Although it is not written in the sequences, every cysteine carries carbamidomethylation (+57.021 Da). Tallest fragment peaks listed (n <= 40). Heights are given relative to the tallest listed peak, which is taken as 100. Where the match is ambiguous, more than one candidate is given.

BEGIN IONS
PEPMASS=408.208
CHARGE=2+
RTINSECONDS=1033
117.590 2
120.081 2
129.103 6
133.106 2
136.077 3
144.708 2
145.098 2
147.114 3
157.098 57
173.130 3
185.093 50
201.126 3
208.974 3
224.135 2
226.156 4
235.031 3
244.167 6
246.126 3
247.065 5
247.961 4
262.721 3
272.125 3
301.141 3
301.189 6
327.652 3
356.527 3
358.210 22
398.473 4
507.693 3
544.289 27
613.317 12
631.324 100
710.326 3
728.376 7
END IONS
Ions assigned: 129.10 = y1-H2O, 147.11 = y1, 157.10 = a2, 185.09 = b2, 226.16 = y2-H2O, 244.17 = y2, 272.13 = b3, 301.19 = y3, 358.21 = y4, 544.29 = y5, 613.32 = y6-H2O, 631.32 = y6, 728.38 = y7
ID: SPSWGGPK
Certainty: 0.99
Other candidates: nothing close
Modifications: none
Formula: C37H54N10O11
Monoisotopic mass: 814.3974 Da
Bonds covered: 7 of 7
Protein match: Transcription factor 19 (TCF19, Q9Y242)
Observed mass: 814.401 Da
Residues whose order the peaks leave open: none

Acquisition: Organism of origin: Homo sapiens. The fragments were produced by HCD.